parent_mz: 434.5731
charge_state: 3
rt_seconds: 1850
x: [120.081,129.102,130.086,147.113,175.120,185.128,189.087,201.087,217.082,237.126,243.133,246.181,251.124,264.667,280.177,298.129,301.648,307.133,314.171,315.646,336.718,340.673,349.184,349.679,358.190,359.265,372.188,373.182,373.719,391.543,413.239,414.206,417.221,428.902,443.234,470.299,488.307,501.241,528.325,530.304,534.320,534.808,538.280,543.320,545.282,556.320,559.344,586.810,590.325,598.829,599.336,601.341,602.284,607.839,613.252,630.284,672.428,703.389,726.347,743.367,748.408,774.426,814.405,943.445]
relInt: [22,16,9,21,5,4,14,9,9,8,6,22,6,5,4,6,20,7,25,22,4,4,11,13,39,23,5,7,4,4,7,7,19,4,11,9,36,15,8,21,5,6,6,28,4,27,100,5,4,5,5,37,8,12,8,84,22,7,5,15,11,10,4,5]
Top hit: SERQELAELVK (0.99)
Calculated monoisotopic mass: 1300.6987 Da
Mass error: -0.9 ppm
Residues the ladder does not order: none
Peak assignments:
- y(1)-H2O, 129.102
- y(1)-NH3, 130.086
- y(1), 147.113
- internal-LA, 185.128
- a(2), 189.087
- internal-AE, 201.087
- b(2), 217.082
- internal-EL, 243.133
- y(2), 246.181
- b(4) 2+, 251.124
- y(5) 2+, 280.177
- b(5)-NH3 2+, 307.133
- internal-ELA, 314.171
- b(5) 2+, 315.646
- y(6) 2+, 336.718
- y(3), 359.265
- b(6) 2+, 372.188
- b(3), 373.182
- internal-AELV, 413.239
- internal-ERQ, 414.206
- precursor-NH3 3+, 428.902
- y(4)-H2O, 470.299
- y(4), 488.307
- b(4), 501.241
- y(9)-NH3 2+, 534.808
- y(9) 2+, 543.320
- y(5), 559.344
- y(10)-H2O 2+, 598.829
- y(10)-H2O 2+ M+1, 599.336
- y(10) 2+, 607.839
- b(5)-NH3, 613.252
- b(5), 630.284
- y(6), 672.428
- b(6)-NH3, 726.347
- b(6), 743.367
- b(7), 814.405
- b(8), 943.445

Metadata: Sample conditions: run type: standard. The method of fragmentation was HCD. These are synthetic peptides, not a digest.